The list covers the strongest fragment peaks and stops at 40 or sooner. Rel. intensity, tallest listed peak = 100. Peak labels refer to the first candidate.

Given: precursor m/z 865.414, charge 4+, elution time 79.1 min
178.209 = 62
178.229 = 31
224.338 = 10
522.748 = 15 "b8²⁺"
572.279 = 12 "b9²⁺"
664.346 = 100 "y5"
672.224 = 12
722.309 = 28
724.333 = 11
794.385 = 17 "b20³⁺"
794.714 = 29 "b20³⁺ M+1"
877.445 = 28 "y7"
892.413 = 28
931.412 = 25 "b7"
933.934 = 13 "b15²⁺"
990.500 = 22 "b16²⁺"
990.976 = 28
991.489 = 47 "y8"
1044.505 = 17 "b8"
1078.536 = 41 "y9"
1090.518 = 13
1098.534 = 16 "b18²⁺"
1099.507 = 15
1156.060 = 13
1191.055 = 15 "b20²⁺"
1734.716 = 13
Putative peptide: HK[GG]GEMAYIVVQNHMNLSENASNNVPFSWK
Chance of being right: 0.90
Other possibilities: none found
Formula: C151H228N44O46S2
Protein match: E3 ubiquitin-protein ligase RNF213 (RNF213, Q63HN8)
Species: Homo sapiens
Observed mass: 3457.627 Da

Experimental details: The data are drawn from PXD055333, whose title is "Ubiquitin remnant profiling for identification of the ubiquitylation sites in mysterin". This one is from Homo sapiens. Recorded for this sample: strain: HEK293T; material: cells; genotype: mysterin wild type overexpression; extract: K-ε-GG ubiquitin remnant peptide enrichment. The digesting enzyme was trypsin. Instrument and fragmentation method: Orbitrap Fusion Lumos, HCD.